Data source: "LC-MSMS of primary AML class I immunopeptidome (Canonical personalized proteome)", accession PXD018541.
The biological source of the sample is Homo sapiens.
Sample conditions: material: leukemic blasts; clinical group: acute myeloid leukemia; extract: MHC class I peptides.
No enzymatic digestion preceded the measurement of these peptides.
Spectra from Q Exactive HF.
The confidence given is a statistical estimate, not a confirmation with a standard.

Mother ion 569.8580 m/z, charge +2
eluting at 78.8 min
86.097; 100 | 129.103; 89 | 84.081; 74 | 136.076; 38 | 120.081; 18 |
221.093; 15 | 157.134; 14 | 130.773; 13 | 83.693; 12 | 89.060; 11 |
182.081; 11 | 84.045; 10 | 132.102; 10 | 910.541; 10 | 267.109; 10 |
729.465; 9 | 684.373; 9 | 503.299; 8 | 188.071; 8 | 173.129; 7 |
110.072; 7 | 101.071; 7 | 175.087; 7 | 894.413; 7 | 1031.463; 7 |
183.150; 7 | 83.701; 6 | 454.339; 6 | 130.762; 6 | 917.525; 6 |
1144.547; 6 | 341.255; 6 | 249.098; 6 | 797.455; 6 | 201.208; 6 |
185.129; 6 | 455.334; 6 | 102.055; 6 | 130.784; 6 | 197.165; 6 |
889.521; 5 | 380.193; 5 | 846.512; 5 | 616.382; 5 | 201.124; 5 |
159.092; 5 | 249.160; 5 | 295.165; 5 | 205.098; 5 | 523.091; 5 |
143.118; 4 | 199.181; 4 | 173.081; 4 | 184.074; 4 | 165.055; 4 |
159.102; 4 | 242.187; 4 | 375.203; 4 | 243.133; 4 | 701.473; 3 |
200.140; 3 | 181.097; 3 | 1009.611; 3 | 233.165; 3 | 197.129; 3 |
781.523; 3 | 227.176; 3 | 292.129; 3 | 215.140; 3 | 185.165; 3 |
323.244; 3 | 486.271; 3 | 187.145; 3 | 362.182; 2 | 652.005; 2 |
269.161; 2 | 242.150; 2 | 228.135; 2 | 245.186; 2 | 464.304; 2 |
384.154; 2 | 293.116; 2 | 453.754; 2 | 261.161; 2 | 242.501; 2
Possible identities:
* KLVLRYPHL (confidence 50%)
* KLVLEDPLLV (confidence 40%)
Another sequence also explains some of the peaks.
Precursor neutral mass: 1137.701 Da
Fragment matches (first sequence): 86.097 imm L/I; 84.081 imm K-NH3; 136.076 imm Y; 132.102 y1; 110.072 imm H; 454.339 b4; 341.255 b3; 242.187 b2; 323.244 b3-H2O; 269.161 y2
Another precursor seems to contribute: KVILKNFLY [z=2] - 182.081 y1; 295.165 y2; 684.373 y5; 797.455 y6; 910.541 y7; 1009.611 y8